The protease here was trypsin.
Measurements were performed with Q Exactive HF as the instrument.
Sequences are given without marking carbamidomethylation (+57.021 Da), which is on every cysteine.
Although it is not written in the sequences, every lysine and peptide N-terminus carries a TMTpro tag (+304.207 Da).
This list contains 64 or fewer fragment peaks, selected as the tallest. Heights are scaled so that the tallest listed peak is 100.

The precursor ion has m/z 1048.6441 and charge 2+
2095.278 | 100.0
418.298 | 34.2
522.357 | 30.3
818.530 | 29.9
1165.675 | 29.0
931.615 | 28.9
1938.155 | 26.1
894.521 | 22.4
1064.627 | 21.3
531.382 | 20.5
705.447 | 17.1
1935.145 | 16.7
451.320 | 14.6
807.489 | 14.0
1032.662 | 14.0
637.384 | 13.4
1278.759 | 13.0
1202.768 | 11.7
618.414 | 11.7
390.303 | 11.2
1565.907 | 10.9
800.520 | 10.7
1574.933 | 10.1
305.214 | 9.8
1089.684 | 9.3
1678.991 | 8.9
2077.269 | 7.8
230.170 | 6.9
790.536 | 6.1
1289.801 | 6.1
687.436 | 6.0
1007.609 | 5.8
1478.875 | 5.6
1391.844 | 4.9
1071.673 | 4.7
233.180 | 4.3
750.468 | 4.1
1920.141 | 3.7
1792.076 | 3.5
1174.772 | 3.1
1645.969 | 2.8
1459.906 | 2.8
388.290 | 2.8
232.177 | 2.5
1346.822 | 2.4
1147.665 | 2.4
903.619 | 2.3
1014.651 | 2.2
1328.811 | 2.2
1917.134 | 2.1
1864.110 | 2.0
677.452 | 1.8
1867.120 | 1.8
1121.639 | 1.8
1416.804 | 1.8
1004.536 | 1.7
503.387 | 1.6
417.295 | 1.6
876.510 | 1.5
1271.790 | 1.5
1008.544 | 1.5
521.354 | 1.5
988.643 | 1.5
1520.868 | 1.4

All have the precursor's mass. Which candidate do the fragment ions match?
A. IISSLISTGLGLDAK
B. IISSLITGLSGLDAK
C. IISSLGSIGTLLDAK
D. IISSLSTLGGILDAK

Option B. A count of matched b and y ions gives 22 for A, 28 for B, 18 for C and 18 for D.

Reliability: confident
Fragment annotation: 451.320 -> y1; 522.357 -> y2; 637.384 -> y3; 750.468 -> y4; 807.489 -> y5; 894.521 -> y6; 1007.609 -> y7; 1064.627 -> y8; 1165.675 -> y9; 1278.759 -> y10; 1391.844 -> y11; 1478.875 -> y12; 1565.907 -> y13; 1678.991 -> y14; 418.298 -> b1; 531.382 -> b2; 618.414 -> b3; 705.447 -> b4; 818.530 -> b5; 931.615 -> b6; 1032.662 -> b7; 1089.684 -> b8; 1202.768 -> b9; 1289.801 -> b10; 1346.822 -> b11; 1459.906 -> b12; 1574.933 -> b13; 1645.969 -> b14; 876.510 -> y6-H2O; 1147.665 -> y9-H2O; 687.436 -> b4-H2O; 800.520 -> b5-H2O; 1014.651 -> b7-H2O; 1071.673 -> b8-H2O; 1271.790 -> b10-H2O; 1328.811 -> b11-H2O; 390.303 -> a1; 503.387 -> a2; 677.452 -> a4; 790.536 -> a5; 903.619 -> a6; 1174.772 -> a9; 305.214 -> cleaved tag